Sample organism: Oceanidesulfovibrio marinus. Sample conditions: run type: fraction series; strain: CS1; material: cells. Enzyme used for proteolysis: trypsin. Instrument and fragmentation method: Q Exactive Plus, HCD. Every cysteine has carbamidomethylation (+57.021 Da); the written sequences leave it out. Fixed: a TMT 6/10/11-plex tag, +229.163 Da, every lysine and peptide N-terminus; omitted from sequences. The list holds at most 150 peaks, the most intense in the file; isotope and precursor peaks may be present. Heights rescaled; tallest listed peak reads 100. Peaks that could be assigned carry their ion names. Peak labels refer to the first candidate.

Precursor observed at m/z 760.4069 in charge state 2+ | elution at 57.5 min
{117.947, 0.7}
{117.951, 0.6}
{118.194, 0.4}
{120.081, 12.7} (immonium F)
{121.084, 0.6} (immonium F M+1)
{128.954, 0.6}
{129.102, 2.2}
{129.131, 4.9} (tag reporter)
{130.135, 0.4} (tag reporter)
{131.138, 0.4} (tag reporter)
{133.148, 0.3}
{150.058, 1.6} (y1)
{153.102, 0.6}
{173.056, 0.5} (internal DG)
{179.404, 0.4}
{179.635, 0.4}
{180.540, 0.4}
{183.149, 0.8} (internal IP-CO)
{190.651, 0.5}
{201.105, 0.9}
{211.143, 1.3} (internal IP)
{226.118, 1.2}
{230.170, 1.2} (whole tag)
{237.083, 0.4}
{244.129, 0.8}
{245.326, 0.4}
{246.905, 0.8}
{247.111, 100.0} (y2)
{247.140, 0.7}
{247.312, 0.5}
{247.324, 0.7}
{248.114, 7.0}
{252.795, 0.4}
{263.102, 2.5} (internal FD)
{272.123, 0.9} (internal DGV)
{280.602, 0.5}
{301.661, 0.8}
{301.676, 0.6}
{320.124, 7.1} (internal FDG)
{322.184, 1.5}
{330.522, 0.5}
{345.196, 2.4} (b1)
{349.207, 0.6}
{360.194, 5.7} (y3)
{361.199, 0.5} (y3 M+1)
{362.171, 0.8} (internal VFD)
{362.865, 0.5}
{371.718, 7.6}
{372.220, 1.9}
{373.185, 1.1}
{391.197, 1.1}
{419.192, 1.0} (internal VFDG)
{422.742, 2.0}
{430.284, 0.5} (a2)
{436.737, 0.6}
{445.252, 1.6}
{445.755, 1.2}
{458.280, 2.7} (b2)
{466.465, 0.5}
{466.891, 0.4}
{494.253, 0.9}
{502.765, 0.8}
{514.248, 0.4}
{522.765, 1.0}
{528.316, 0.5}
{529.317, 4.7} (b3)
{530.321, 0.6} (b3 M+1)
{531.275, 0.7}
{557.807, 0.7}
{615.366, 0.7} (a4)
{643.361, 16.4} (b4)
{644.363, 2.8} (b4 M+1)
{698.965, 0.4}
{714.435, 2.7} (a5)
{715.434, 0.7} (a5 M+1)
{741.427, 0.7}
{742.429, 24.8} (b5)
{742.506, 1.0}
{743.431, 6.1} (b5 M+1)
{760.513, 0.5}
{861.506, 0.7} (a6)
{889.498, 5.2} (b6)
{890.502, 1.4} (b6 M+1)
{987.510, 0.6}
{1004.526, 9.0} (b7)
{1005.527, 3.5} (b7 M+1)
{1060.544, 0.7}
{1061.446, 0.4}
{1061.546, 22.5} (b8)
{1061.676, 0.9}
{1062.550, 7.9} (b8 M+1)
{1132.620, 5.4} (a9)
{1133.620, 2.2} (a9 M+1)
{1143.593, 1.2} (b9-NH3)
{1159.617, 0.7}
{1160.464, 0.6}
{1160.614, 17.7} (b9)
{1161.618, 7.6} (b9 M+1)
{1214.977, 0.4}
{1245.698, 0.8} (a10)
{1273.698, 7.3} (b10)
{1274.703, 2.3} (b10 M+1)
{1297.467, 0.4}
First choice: DLANVFDGVIPM, 0.99
Mods: only the fixed ones | Theoretical neutral mass: 1518.7955 Da | Intensity explained: 84% | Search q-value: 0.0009 | Observed mass: 1518.799 Da | Order not fixed by the main ion series: none